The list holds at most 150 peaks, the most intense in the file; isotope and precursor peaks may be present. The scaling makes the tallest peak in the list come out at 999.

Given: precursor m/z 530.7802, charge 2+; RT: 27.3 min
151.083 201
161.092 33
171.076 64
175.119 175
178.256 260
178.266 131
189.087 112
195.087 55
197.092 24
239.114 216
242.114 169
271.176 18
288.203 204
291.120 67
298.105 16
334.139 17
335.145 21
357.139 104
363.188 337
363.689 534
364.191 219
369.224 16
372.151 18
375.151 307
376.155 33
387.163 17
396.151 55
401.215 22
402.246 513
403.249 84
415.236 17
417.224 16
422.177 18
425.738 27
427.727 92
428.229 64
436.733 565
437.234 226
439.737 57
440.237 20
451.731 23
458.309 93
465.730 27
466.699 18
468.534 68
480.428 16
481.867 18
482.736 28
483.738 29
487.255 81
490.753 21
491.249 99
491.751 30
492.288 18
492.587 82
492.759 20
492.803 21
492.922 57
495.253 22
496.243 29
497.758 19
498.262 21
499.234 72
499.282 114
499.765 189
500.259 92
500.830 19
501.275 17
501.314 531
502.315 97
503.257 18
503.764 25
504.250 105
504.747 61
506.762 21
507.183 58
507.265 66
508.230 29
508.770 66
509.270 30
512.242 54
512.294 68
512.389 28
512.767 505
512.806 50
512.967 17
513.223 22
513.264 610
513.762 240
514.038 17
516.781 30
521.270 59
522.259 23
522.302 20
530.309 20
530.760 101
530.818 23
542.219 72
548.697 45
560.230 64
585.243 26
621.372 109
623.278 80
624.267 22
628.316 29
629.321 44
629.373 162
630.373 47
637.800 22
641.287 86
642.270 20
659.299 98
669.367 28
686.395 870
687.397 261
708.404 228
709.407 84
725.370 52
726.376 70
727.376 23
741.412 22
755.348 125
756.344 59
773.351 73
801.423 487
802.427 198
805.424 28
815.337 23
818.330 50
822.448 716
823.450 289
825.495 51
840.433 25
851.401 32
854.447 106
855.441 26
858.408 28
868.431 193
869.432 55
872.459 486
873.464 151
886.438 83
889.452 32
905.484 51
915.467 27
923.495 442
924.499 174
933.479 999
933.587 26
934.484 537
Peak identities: 175.119 y1 | 239.114 b2 | 271.176 y2-NH3 | 288.203 y2 | 335.145 b3-H2O | 422.177 b4-H2O | 458.309 y4 | 585.243 b5-H2O | 621.372 y5 | 708.404 y6 | 709.407 y6 isotope | 755.348 b7-H2O | 756.344 b7-H2O isotope | 773.351 b7 | 805.424 y7-NH3 | 822.448 y7 | 823.450 y7 isotope | 868.431 b8-H2O | 869.432 b8-H2O isotope | 886.438 b8 | 905.484 y8-H2O | 923.495 y8 | 924.499 y8 isotope
Shortlist:
- HTNSYGIIR, probability 0.99
Elemental formula: C46H73N15O14 | Calculated monoisotopic mass: 1059.5461 Da | Precursor error: -0.3 ppm | Explained intensity: 20% | Bonds covered: 7 of 8 | From protein: Pre-mRNA-processing-splicing factor 8 (PRPF8, Q6P2Q9) | Location: 1024-1032 | Protein's organism: Homo sapiens | Neutral mass: 1059.546 Da | Residues the ladder does not order: G6-I7

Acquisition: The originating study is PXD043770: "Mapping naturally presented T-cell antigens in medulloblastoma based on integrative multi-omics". The specimen is from Homo sapiens. Recorded for this sample: material: brain tumor tissue; clinical group: medulloblastoma; extract: HLA class I immunoprecipitation (W6/32). Note that the peptides were measured with no protease digestion. Instrument: Orbitrap Fusion Lumos; fragmentation: CID.